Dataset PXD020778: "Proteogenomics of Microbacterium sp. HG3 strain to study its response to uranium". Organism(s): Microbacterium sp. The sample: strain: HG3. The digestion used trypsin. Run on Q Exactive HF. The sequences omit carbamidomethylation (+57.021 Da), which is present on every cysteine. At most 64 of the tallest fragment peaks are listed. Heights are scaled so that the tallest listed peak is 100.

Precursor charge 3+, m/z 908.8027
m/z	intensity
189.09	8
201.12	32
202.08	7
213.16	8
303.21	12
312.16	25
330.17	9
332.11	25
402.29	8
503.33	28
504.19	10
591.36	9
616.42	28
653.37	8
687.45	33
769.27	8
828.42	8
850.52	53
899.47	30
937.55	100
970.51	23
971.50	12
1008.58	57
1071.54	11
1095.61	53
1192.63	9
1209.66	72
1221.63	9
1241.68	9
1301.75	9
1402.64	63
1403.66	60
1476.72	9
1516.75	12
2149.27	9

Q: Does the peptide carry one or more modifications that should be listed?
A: Nope.

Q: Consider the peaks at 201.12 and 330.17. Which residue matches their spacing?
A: The difference is 129.05, which corresponds to glutamate (E), residue mass 129.04.

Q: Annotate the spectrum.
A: y2 at 303.21; y3 at 402.29; y4 at 503.33; y5 at 616.42; y6 at 687.45; y7 at 850.52; y8 at 937.55; y9 at 1008.58; y10 at 1095.61; y11 at 1209.66; b2 at 201.12; b3 at 330.17; b7 at 828.42; b8 at 899.47; b9 at 970.51; b10 at 1071.54; b13 at 1402.64; y11-NH3 at 1192.63; y12-NH3++ at 653.37; b3-H2O at 312.16; int(TS) at 189.09; int(NS) at 202.08; int(SED) at 332.11

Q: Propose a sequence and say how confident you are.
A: {"ISELTHFAATSEDINSASYALTVKR": 0.99}

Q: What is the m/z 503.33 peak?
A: The signal at m/z 503.33 corresponds to y4, namely the last 4 residues (TVKR), charge 1+.

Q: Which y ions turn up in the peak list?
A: y2, y3, y4, y5, y6, y7, y8, y9, y10 and y11.

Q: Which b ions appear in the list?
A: b2, b3, b7, b8, b9, b10 and b13.

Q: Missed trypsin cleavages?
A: 1, on the C-terminal side of K24.